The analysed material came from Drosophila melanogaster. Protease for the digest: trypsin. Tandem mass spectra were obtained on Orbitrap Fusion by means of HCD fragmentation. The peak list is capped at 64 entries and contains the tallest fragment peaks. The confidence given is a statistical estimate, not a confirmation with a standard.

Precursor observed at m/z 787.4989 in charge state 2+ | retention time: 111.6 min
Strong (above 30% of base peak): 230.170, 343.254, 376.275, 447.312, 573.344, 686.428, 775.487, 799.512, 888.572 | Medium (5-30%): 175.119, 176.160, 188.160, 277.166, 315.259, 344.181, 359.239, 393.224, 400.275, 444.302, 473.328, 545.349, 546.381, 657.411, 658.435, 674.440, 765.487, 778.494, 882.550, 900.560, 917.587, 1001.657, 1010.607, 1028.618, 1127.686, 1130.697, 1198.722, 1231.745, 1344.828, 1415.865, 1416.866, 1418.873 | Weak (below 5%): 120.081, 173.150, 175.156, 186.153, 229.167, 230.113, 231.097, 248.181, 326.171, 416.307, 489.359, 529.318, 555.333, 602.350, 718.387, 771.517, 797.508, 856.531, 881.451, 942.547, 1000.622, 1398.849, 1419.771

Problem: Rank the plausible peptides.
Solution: [TMT6plex]-LTEILTQVAK[TMT6plex] (0.99)

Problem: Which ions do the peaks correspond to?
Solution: 230.11 internal TQ; 230.17 tag ion; 231.10 internal TE; 315.26 a1; 326.17 internal TEI-H2O; 343.25 b1; 344.18 internal TEI; 376.28 y1; 416.31 a2; 444.30 b2; 447.31 y2; 545.35 a3; 546.38 y3; 555.33 b3-H2O; 573.34 b3; 657.41 y4-NH3; 658.44 a4; 674.44 y4; 686.43 b4; 771.52 a5; 775.49 y5; 778.49 prec-H2O^2; 799.51 b5; 882.55 b6-H2O; 888.57 y6; 900.56 b6; 1000.62 a7; 1001.66 y7; 1010.61 b7-H2O; 1028.62 b7; 1127.69 b8; 1130.70 y8; 1198.72 b9; 1231.75 y9

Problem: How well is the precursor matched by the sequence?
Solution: Expected m/z 787.5001; deviation -1.5 ppm.

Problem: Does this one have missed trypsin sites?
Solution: Missed sites: 0.

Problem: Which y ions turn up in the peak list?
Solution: y1, y2, y3, y4, y5, y6, y7, y8 and y9.